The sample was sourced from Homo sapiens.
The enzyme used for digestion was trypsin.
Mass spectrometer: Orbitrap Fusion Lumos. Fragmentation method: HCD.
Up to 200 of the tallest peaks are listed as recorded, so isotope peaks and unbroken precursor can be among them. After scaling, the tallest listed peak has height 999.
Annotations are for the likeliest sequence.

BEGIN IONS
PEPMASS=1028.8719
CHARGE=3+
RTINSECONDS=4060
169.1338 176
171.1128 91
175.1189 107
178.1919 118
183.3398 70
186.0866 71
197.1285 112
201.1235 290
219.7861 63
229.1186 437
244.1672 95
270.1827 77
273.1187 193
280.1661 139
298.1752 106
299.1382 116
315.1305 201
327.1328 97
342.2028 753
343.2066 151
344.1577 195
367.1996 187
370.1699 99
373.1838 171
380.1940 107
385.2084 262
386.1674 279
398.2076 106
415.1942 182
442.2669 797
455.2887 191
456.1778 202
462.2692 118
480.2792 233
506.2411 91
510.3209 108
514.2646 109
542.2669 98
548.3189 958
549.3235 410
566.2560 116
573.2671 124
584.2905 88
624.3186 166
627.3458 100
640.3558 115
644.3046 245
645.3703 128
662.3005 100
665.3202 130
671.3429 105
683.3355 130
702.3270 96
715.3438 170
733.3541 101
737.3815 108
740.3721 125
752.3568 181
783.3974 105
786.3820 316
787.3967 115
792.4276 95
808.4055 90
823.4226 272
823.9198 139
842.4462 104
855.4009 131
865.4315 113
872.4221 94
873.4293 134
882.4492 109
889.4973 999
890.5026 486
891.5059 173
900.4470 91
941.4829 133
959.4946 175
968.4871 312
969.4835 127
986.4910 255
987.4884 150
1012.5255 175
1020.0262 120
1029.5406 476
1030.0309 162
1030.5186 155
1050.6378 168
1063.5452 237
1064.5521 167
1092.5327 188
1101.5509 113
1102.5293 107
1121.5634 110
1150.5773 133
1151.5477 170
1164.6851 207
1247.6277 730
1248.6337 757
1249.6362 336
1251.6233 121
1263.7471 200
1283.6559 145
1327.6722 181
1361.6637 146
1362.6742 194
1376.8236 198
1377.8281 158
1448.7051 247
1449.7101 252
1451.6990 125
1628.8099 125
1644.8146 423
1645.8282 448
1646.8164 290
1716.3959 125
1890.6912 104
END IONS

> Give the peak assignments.
- 175.12: y1 +R
- 548.32: y4 +PLY
- 889.50: y7 +PMI
- 1063.55: y8 +C[+71.0371]
- 1150.58: y9 +S
- 1247.63: y10 +P
- 624.32: y10++
- 1361.66: y11 +N
- 1448.71: y12 +S
- 1644.81: y14 +PV
- 229.12: b2 +DI
- 342.20: b3 +L
- 455.29: b4 +L
- 201.12: a2
- 280.17: internal-SIP-H2O
- 298.18: internal-SIP
- 386.17: internal-SNPS
- 343.21: b3 13C
- 549.32: y4 13C
- 890.50: y7 13C
- 891.51: y7 13C2
- 1064.55: y8 13C
- 1248.63: y10 13C
- 1249.64: y10 13C2
- 1362.67: y11 13C
- 1449.71: y12 13C
- 1645.83: y14 13C

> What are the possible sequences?
DILLPFQGQLDSIPVSNPSC[+71.0371]PMIPLYR
How sure: good, 90%
Other candidates: n/a

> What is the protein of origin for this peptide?
Carboxypeptidase M (CPM, P14384), residues 391 to 417.

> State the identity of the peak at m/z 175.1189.
m/z 175.1189 corresponds to y1, i.e. the last residue (R), charge 1+.

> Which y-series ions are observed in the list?
y1, y4, y7, y8, y9, y10, y11, y12 and y14.

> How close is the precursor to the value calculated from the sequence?
The computed m/z is 1028.8681; the error is therefore +3.7 ppm.